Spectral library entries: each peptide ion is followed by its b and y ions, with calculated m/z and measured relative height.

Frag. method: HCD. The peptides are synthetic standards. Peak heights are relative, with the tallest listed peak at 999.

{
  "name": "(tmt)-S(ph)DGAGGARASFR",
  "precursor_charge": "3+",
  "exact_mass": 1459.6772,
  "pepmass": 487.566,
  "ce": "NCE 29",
  "peak_list": [[175.119,150,"y1"],[382.712,30,"y7 2+"],[397.169,50,"b1"],[409.219,30,"y3"],[411.222,80,"y8 2+"],[446.741,40,"y9 2+"],[475.252,999,"y10 2+"],[480.257,110,"y4"],[491.221,30,"b8 2+"],[512.195,290,"b2"],[532.765,150,"y11 2+"],[569.217,60,"b3"],[640.254,50,"b4"],[643.790,40,"b11 2+"],[697.276,20,"b5"],[754.297,20,"b6"]]
}

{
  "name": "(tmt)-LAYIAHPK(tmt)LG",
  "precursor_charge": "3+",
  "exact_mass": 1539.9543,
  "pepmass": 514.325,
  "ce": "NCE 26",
  "peak_list": [[189.123,10,"y2"],[322.221,150,"y4 2+"],[343.254,10,"b1"],[390.750,100,"y5 2+"],[414.291,30,"b2"],[426.269,10,"y6 2+"],[449.771,230,"b6 2+"],[546.381,60,"y3"],[577.355,130,"b3"],[643.434,999,"y4"],[690.439,180,"b4"],[761.476,699,"b5"],[780.493,40,"y5"],[851.530,20,"y6"],[898.535,60,"b6"]]
}

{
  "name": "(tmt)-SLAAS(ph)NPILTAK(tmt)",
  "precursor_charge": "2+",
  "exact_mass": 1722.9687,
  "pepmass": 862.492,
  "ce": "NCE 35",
  "peak_list": [[317.202,619,"b1"],[376.276,999,"y1"],[430.286,729,"b2"],[447.313,519,"y2"],[501.323,809,"b3"],[548.361,749,"y3"],[572.361,490,"b4"],[661.445,599,"y4"],[774.529,80,"y5"],[871.581,709,"y6"],[985.624,190,"y7"]]
}

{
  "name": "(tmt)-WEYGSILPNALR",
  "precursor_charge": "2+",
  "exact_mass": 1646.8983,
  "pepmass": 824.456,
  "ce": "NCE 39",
  "peak_list": [[175.119,999,"y1"],[288.203,70,"y2"],[342.214,90,"y6 2+"],[359.240,140,"y3"],[416.250,559,"b1"],[545.292,799,"b2"],[570.336,460,"y5"],[683.420,240,"y6"],[708.355,260,"b3"],[765.377,190,"b4"],[796.504,110,"y7"],[852.409,849,"b5"],[883.536,200,"y8"],[940.557,509,"y9"],[965.493,789,"b6"],[1078.577,629,"b7"],[1103.621,689,"y10"],[1232.663,609,"y11"],[1360.710,90,"b10"],[1473.794,140,"b11"]]
}

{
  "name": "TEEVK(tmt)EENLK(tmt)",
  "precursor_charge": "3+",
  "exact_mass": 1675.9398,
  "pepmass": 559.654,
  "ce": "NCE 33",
  "peak_list": [[231.098,879,"b2"],[360.140,480,"b3"],[376.276,799,"y1"],[459.209,60,"b4"],[489.360,350,"y2"],[603.403,999,"y3"],[609.877,949,"y6 2+"],[659.411,549,"y7 2+"],[723.932,889,"y8 2+"],[732.445,300,"y4"],[816.466,80,"b5"],[861.488,280,"y5"]]
}

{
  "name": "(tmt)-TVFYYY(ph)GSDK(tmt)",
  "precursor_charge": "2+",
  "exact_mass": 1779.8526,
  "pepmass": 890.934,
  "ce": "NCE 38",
  "peak_list": [[331.218,899,"b1"],[376.276,999,"y1"],[430.286,769,"b2"],[491.303,130,"y2"],[577.355,599,"b3"],[635.356,260,"y4"],[740.418,290,"b4"],[878.386,120,"y5"],[903.481,140,"b5"],[1041.449,110,"y6"],[1146.511,30,"b6"],[1203.532,10,"b7"],[1204.512,90,"y7"],[1351.581,50,"y8"],[1405.591,40,"b9"],[1450.649,20,"y9"]]
}

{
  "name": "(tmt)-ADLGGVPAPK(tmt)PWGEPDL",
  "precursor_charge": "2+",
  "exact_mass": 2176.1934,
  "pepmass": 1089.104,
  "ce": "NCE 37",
  "peak_list": [[247.129,40,"y2"],[301.207,190,"b1"],[344.182,240,"y3"],[416.234,919,"b2"],[529.318,220,"b3"],[586.340,220,"b4"],[643.361,999,"b5"],[682.919,629,"b10 2+"],[716.325,10,"y6"],[718.393,20,"y11 2+"],[731.445,20,"b11 2+"],[742.430,939,"b6"],[813.378,210,"y7"],[824.485,100,"b12 2+"],[839.482,100,"b7"],[852.995,100,"b13 2+"],[910.520,260,"b8"],[917.517,230,"b14 2+"],[1023.557,70,"b16 2+"],[1170.636,20,"y8"],[1267.688,160,"y9"],[1338.725,20,"y10"],[1364.830,50,"b10"],[1435.778,120,"y11"]]
}

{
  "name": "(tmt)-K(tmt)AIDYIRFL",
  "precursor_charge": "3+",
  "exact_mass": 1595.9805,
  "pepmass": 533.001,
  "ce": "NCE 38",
  "peak_list": [[132.102,60,"y1"],[279.170,110,"y2"],[294.218,150,"b1 2+"],[329.736,180,"b2 2+"],[386.278,110,"b3 2+"],[435.271,40,"y3"],[443.792,999,"b4 2+"],[525.323,450,"b5 2+"],[548.355,30,"y4"],[581.865,160,"b6 2+"],[587.428,20,"b1"],[711.419,240,"y5"],[826.446,60,"y6"],[886.576,10,"b4"],[939.530,20,"y7"],[1010.567,40,"y8"]]
}